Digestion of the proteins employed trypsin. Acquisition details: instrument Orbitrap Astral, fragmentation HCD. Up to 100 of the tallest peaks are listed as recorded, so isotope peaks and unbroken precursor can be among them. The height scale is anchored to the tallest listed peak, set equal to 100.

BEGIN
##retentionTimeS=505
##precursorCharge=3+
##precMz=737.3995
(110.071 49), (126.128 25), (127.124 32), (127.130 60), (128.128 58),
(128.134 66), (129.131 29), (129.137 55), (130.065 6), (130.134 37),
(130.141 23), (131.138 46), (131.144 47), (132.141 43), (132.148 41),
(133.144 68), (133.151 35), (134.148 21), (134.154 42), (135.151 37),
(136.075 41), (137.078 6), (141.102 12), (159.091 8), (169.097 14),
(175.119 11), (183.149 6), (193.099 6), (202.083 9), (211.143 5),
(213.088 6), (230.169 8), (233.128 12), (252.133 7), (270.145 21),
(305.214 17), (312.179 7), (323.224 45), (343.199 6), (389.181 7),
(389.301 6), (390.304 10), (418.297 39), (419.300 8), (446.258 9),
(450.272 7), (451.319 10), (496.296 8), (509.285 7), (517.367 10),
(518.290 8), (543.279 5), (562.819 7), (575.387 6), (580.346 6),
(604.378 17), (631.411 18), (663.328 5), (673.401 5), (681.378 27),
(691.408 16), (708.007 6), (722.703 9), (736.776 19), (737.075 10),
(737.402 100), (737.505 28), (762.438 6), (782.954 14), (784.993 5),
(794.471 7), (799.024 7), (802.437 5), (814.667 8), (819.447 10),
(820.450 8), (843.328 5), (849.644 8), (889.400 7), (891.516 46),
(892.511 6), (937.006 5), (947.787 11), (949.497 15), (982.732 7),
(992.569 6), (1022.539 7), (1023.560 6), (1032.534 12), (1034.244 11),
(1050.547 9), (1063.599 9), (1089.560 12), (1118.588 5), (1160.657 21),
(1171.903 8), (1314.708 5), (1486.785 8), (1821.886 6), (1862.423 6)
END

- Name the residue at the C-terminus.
  Arginine, written R.

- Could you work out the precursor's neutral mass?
  Using (m/z − 1.00728) × 3, the mass is 2209.177 Da.

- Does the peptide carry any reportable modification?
  Yes, the following: a TMTpro tag on the N-terminus.

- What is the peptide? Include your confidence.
  (tmtpro)-LWSEETPATPIGQAIHR
ID confidence: very high, 99%

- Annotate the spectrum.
  110.07 is immonium H | 126.13 is tag reporter | 127.12 is tag reporter | 127.13 is tag reporter | 128.13 is tag reporter | 128.13 is tag reporter | 129.13 is tag reporter | 129.14 is tag reporter | 130.13 is tag reporter | 130.14 is tag reporter | 131.14 is tag reporter | 131.14 is tag reporter | 132.14 is tag reporter | 132.15 is tag reporter | 133.14 is tag reporter | 133.15 is tag reporter | 134.15 is tag reporter | 134.15 is tag reporter | 135.15 is tag reporter | 159.09 is immonium W | 175.12 is y1 | 252.13 is internal TPA-H2O | 270.15 is internal TPA | 305.21 is tag ion | 312.18 is y2 | 390.30 is a1 | 418.30 is b1 | 419.30 is b1 M+1 | 446.26 is y8++ | 496.30 is y4 | 580.35 is internal PIGQAI | 604.38 is b2 | 673.40 is b3-H2O | 681.38 is y6 | 691.41 is b3 | 737.40 is parent+++ | 794.47 is y7 | 802.44 is b4-H2O | 891.52 is y8 | 949.50 is b5 | 992.57 is y9 | 1032.53 is b6-H2O | 1050.55 is b6 | 1063.60 is y10 | 1160.66 is y11

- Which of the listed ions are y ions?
  y1, y2, y4, y6, y7, y8, y9, y10 and y11.

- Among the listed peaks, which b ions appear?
  b1, b2, b3, b5 and b6.

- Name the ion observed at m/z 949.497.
  m/z 949.497 is assigned as b5, that is, the first 5 residues (LWSEE), charge 1+.

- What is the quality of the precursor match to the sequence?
  Theoretical m/z = 737.4011, thus error = -2.2 ppm.